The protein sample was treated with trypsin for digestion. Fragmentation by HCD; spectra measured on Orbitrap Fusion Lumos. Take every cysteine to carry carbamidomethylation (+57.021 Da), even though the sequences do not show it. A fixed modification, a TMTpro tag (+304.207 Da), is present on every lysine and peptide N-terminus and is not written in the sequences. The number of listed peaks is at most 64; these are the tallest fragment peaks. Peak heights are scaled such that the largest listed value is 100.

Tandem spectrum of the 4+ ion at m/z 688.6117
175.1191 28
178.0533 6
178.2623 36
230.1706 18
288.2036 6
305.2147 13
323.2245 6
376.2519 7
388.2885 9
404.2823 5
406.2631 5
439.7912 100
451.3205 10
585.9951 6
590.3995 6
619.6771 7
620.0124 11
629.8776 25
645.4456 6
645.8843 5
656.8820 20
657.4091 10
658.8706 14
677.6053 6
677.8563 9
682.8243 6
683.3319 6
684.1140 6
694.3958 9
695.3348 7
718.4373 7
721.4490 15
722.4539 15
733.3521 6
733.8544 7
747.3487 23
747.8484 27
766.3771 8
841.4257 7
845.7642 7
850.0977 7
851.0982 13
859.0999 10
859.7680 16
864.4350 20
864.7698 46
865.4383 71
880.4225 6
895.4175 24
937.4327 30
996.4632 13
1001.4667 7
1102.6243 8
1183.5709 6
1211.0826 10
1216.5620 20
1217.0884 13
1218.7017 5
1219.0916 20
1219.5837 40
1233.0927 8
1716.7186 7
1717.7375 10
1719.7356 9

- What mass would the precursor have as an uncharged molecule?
  Computed: 2750.418 Da. Method: (m/z − 1.00728) × 4.

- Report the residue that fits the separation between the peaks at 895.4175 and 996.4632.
  Taking the difference yields 101.0457, in agreement with threonine (T), residue mass 101.0477.

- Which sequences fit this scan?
  TECAETPRDEPPADGTLKR
Probability: 0.99
Could also be: nothing close

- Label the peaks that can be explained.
  439.7912	y5++
937.4327	b14++
175.1191	y1+
747.8484	b10++ M+1
629.8776	y9++
895.4175	b5+
747.3487	b10++
859.7680	b18+++
996.4632	b6+
305.2147	intact tag
620.0124	y14+++ M+1
694.3958	y10++
766.3771	b4+
619.6771	y14+++
695.3348	b3+
590.3995	y2-NH3+
684.1140	parent-H2O++++
683.3319	b9++ M+1
682.8243	b9++
585.9951	y13+++
406.2631	b1+

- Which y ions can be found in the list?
  y1, y5, y9, y10, y13 and y14.